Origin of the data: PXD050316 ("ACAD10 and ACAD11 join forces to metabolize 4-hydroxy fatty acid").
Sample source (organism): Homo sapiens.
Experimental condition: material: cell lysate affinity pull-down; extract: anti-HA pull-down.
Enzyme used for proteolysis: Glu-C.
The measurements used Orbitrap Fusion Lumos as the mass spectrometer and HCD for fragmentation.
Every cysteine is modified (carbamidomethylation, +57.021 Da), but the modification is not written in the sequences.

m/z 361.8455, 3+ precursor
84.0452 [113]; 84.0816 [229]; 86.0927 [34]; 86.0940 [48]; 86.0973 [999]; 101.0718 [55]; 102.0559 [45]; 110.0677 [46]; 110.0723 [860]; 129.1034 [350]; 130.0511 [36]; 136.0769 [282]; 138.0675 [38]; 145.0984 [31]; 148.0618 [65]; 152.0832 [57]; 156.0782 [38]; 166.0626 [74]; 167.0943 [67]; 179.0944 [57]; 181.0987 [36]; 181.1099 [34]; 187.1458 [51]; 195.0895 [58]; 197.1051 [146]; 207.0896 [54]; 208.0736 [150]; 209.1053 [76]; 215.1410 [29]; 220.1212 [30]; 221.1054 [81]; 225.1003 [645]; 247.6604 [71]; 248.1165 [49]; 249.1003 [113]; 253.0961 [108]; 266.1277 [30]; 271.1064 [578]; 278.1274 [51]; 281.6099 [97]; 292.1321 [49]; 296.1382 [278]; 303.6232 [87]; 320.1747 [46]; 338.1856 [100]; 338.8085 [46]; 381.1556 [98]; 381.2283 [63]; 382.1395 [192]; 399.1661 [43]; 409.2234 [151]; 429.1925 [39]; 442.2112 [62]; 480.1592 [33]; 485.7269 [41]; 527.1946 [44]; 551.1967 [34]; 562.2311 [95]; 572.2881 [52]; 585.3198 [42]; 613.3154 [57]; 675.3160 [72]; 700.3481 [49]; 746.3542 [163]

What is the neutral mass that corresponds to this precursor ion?
Applying (m/z − 1.00728) × 3 yields 1082.515 Da.

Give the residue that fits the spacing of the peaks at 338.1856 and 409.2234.
The gap equals 71.0378 and corresponds to alanine (A), which has a residue mass of 71.0371.

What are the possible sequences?
LSHALYQHD
Match probability: 99%

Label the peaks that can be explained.
271.1064 is y2; 399.1661 is y3; 562.2311 is y4; 675.3160 is y5; 746.3542 is y6; 442.2112 is y7^2; 485.7269 is y8^2; 338.1856 is b3; 409.2234 is b4; 253.0961 is y2-H2O; 381.1556 is y3-H2O; 382.1395 is y3-NH3; 320.1747 is b3-H2O; 381.2283 is a4; 181.1099 is int HA-CO; 197.1051 is int SH-CO; 207.0896 is int SH-H2O; 209.1053 is int HA; 225.1003 is int SH; 266.1277 is int QH; 278.1274 is int SHA-H2O; 292.1321 is int YQ; 296.1382 is int SHA; 429.1925 is int YQH; 84.0452 is imm(Q-NH3); 86.0973 is imm(L/I); 101.0718 is imm(Q); 110.0723 is imm(H); 136.0769 is imm(Y)

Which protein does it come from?
Pre-mRNA-processing factor 19 (PRPF19, Q9UMS4), residues 103 to 111.